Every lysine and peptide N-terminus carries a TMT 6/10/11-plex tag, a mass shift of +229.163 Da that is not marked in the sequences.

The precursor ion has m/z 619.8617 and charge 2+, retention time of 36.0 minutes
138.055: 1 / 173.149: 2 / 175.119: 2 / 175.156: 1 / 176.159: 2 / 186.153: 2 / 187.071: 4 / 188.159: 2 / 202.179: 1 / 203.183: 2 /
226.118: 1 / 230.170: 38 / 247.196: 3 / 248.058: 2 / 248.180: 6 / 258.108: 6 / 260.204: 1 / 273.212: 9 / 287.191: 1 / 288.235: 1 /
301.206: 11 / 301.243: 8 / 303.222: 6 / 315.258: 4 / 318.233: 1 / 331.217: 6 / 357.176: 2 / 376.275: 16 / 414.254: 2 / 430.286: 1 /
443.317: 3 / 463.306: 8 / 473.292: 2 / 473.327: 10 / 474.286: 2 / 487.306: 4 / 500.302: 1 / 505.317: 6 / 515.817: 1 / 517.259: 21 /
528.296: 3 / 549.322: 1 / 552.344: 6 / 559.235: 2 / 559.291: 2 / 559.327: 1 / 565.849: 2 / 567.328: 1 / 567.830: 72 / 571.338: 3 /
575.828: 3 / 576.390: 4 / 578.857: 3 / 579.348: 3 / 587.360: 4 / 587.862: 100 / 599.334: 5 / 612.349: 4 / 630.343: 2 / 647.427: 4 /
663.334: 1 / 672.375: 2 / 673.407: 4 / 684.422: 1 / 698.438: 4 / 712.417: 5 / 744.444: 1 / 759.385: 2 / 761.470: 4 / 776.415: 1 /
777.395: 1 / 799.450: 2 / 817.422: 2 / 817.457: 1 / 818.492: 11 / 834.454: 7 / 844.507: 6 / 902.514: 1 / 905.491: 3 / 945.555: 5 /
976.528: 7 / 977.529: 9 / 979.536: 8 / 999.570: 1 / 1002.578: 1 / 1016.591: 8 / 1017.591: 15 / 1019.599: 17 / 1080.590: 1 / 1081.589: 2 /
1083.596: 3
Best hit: TM[+15.9949]NALSK (90%)
PTMs: oxidation on M2; Chemical formula: C47[13C]8H97N11[15N]2O16S; Calculated monoisotopic mass: 1237.7106 Da; Precursor mass error: -1.4 ppm; Backbone bonds with an ion: 6 of 6; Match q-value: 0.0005; Residues the ladder does not order: none
Fragment ions:
- intact tag, 230.170
- a1, 303.222
- b1, 331.217
- y1, 376.275
- b2-CH4SO, 414.254
- y2, 463.306
- b3-CH4SO, 528.296
- y3, 576.390
- parent-CH4SO++, 587.862
- b4-CH4SO, 599.334
- y4, 647.427
- b4, 663.334
- b5-CH4SO, 712.417
- y5-NH3, 744.444
- b5-NH3, 759.385
- y5, 761.470
- b5, 776.415
- b6-CH4SO, 799.450
- y6-CH4SO, 844.507

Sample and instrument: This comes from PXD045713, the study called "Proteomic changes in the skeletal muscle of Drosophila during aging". The sample under study is from Drosophila melanogaster. Sample conditions: run type: fraction series; strain: w1118; material: thorax (skeletal muscle), male; mixed conditions: age 1 week and 8 weeks; fraction: 2. The protease used was trypsin. Which instrument and fragmentation? Orbitrap Fusion and HCD.